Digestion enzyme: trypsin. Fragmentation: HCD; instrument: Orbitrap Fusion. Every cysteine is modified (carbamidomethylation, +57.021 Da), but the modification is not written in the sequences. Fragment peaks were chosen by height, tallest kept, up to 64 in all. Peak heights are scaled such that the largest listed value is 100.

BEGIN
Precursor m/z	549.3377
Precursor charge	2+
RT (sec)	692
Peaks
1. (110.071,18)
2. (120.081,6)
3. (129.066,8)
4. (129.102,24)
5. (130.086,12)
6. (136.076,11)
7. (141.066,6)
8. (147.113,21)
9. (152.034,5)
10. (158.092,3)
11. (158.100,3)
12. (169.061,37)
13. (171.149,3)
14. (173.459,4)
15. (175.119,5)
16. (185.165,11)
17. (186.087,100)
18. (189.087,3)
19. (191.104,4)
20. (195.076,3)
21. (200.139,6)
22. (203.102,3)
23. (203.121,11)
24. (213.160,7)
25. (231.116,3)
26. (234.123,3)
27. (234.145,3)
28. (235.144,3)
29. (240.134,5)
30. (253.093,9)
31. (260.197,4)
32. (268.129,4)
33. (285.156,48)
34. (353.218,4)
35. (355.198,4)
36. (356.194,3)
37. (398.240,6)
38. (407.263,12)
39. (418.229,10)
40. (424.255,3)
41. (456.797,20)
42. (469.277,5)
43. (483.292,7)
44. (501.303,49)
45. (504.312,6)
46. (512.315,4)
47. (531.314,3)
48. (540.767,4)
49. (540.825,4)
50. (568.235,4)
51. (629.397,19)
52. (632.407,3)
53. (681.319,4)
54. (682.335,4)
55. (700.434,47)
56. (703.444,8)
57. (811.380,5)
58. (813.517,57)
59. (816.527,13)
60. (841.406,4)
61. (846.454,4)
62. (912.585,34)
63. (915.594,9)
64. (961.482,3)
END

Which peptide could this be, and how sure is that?
GQVLAKPGSIK
P(correct): 0.99

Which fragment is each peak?
b2 186.087
y8 813.517
y5 501.303
b3 285.156
y7 700.434
b2-NH3 169.061
y9 912.585
y1-H2O 129.102
y1 147.113
y9 2+ 456.797
y6 629.397
y1-NH3 130.086
y8 2+ 407.263
internal VL-CO 185.165
internal VL 213.160
y5-H2O 483.292
b4 398.240
internal AK 200.139
b5 469.277
b3-NH3 268.129
y10-NH3 2+ 512.315
internal PGSI 355.198
y2 260.197
p-NH3 2+ 540.825
a2 158.092